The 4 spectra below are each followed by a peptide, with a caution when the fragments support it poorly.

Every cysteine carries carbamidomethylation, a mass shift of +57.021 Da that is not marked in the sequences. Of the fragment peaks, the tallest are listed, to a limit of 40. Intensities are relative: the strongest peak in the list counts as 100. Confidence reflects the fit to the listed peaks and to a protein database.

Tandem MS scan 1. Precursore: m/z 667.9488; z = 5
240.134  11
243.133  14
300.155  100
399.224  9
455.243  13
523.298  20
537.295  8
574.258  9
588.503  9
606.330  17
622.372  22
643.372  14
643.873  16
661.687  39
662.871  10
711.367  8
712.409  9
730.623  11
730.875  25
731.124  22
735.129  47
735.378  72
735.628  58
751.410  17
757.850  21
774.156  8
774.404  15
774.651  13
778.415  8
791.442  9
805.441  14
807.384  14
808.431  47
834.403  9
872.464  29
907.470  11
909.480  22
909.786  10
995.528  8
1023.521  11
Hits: none found

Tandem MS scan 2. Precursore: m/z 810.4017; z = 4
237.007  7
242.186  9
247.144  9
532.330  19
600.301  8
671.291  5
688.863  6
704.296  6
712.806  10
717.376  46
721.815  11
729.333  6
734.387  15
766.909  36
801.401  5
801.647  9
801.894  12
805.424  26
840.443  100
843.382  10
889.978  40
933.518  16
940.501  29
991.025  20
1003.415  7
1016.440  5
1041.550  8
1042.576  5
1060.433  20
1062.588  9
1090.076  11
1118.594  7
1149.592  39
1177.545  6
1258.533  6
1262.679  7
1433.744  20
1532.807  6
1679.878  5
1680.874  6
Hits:
#1 LKENDENCGPTTTVFVGNISEKASDMLIR [99%]
Interpreted peaks: 840.443 = y_15^2+ | 717.376 = y_13^2+ | 889.978 = y_16^2+ | 1149.592 = y_10 | 766.909 = y_14^2+ | 940.501 = y_17^2+ | 805.424 = y_7 | 991.025 = y_18^2+ | 1433.744 = y_13 | 1060.433 = b_9 | 532.330 = y_4 | 933.518 = y_8 | 734.387 = y_6 | 721.815 = b_13-18^2+ | 1090.076 = y_20^2+ | 843.382 = b_7 | 242.186 = b_2 | 247.144 = internal VF | 1041.550 = y_19^2+ | 600.301 = b_5 | 1003.415 = b_8 | 1262.679 = y_11 | 1118.594 = y_21^2+ | 1680.874 = y_15 M+1 | 1258.533 = b_11 | 688.863 = y_12^2+ | 1532.807 = y_14 | 671.291 = b_12-18^2+ | 1679.878 = y_15

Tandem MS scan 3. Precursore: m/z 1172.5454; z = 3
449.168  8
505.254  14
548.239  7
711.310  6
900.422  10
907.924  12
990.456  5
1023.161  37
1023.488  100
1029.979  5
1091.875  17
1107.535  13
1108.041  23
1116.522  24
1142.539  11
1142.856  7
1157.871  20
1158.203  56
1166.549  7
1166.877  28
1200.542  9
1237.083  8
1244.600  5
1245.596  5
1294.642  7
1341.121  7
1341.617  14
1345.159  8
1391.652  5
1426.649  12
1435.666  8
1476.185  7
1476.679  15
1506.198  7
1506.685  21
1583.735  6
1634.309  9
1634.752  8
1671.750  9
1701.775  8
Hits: unknown

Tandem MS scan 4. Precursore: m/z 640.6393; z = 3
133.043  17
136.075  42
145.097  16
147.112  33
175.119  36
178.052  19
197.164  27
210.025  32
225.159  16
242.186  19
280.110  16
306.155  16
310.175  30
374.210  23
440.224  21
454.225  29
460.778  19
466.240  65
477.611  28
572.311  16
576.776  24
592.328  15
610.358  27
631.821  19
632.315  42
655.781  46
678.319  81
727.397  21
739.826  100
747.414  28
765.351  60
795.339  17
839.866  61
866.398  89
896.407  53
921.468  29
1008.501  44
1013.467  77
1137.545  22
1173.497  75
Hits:
#1 KLAEPAHCFTSPDYQR [99%]
Interpreted peaks: 739.826 = y_12^2+ | 866.398 = y_7 | 678.319 = y_5 | 1013.467 = y_8 | 1173.497 = y_9 | 466.240 = y_3 | 839.866 = y_14^2+ | 765.351 = y_6 | 896.407 = y_15^2+ | 655.781 = y_10^2+ | 136.075 = Imm-Y | 175.119 = y_1 | 454.225 = b_8^2+ | 747.414 = b_7 | 610.358 = b_6 | 374.210 = b_7^2+ | 1137.545 = b_10-18 | 242.186 = b_2 | 795.339 = y_13-18^2+ | 133.043 = Imm-C(cam) | 306.155 = internal PAH | 225.159 = b_2-17

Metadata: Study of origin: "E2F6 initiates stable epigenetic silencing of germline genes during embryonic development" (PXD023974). Organism of origin: Mus musculus. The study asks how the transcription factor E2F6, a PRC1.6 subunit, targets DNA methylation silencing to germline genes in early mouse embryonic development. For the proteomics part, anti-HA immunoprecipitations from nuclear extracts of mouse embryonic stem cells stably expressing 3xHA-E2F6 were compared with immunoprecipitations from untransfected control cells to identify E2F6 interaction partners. Sample conditions: strain: E14TG2a embryonic stem cells; material: nuclear extract; genotype: 3xHA-E2F6 expressing; treatment: anti-HA immunoprecipitation. The peptides were measured on Q Exactive Plus.